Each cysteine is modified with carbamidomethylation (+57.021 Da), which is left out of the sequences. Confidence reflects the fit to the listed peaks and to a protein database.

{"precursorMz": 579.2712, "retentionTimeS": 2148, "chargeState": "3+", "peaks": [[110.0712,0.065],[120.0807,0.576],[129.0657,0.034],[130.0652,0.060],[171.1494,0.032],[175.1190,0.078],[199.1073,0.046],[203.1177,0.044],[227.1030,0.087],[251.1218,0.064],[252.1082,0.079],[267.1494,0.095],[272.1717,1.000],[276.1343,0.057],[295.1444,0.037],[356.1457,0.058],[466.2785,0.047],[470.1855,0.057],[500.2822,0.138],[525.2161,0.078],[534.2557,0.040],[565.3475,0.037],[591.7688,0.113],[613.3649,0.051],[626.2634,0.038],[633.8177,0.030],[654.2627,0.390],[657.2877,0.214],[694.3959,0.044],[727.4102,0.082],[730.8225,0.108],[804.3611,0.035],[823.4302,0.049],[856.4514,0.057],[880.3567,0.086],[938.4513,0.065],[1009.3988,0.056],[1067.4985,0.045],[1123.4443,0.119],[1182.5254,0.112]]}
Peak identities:
| m/z | ion |
|---|---|
| 175.1190 | y1+ +R |
| 272.1717 | y2+ +P |
| 500.2822 | y4+ +LD |
| 613.3649 | y5+ +I |
| 727.4102 | y6+ +N |
| 856.4514 | y7+ +E |
| 252.1082 | b2+ +HN |
| 525.2161 | b4+ +SW |
| 654.2627 | b5+ +E |
| 880.3567 | b7+ +PE |
| 1009.3988 | b8+ +E |
| 1123.4443 | b9+ +N |
| 626.2634 | a5+ |
| 199.1073 | internal-EP-CO |
| 227.1030 | internal-EP |
| 356.1457 | internal-EPE |
| 470.1855 | internal-PEEN |
| 110.0712 | immonium H |
Proposed sequence: HNSWEPEENILDPR 0.99
Theoretical neutral mass: 1734.7962 Da
Precursor mass error: -2.5 ppm
Share of listed intensity explained: 57%
Bond coverage: 9 of 13
Protein: Chromobox protein homolog 2 (CBX2, Q14781)
Protein positions: 40-53
Species: Homo sapiens
Order not shown by the fragments: H1-N2, S3-W4, P6-E7, L11-D12

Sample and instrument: Taxonomy: Homo sapiens. Experimental condition: material: cell lysate affinity pull-down. Protease: trypsin. The measurements used Q Exactive Plus as the mass spectrometer and HCD for fragmentation.